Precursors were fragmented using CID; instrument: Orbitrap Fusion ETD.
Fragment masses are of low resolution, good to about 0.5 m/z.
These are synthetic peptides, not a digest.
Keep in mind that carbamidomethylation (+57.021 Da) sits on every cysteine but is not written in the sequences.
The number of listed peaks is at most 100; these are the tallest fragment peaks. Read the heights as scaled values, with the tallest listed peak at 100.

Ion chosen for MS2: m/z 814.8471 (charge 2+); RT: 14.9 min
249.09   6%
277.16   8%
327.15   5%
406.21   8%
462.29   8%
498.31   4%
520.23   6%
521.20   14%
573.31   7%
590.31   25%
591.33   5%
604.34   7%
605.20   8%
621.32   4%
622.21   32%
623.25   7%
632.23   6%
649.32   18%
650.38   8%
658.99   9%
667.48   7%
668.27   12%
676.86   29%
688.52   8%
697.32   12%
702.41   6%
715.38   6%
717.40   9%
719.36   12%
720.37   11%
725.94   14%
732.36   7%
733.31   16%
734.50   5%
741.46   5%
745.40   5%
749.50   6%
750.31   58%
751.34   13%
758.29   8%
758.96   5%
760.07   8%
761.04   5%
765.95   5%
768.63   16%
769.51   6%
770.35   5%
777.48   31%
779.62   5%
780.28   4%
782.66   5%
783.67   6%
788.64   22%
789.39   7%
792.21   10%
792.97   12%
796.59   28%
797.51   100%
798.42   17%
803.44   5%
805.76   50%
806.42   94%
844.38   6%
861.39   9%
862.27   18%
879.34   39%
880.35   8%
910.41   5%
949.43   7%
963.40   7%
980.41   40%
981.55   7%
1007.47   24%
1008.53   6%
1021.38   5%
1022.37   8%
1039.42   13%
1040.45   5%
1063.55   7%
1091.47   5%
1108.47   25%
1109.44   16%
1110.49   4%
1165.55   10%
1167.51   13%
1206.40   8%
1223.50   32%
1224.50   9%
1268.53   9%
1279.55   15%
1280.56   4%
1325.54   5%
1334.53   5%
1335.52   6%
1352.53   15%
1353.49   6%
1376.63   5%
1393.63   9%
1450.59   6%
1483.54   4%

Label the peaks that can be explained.
| m/z | ion |
|---|---|
| 805.76 | precursor-H2O^2 |
| 1223.50 | y11 |
| 777.48 | b13^2 |
| 676.86 | y12^2 |
| 590.31 | y6 |
| 1352.53 | y12 |
| 1167.51 | b9 |
| 1039.42 | b8 |
| 719.36 | y7 |
| 792.21 | b6-NH3 |
| 1224.50 | y11+i |
| 1268.53 | b10 |
| 277.16 | b2 |
| 1206.40 | y11-NH3 |
| 406.21 | b3 |
| 758.29 | y13^2 |
| 462.29 | y5 |
| 1022.37 | b8-NH3 |
| 949.43 | y9 |
| 573.31 | y6-NH3 |
| 1063.55 | y10 |
| 1335.52 | y12-NH3 |
| 249.09 | a2 |
| 702.41 | y7-NH3 |
| 1353.49 | y12+i |
| 910.41 | b7 |
| 1325.54 | b11 |
| 1040.45 | b8+i |
| 1021.38 | b8-H2O |
| 803.44 | y8-NH3 |
| 1334.53 | y12-H2O |
| 591.33 | y6+i |

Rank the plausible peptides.
LYECNETEKTGNNG 0.99

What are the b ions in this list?
b2, b3, b7, b8, b9, b10, b11 and b13.

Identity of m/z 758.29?
m/z 758.29 corresponds to y13^2, i.e. the last 13 residues (YECNETEKTGNNG), charge 2+.

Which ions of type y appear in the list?
y5, y6, y7, y9, y10, y11, y12 and y13.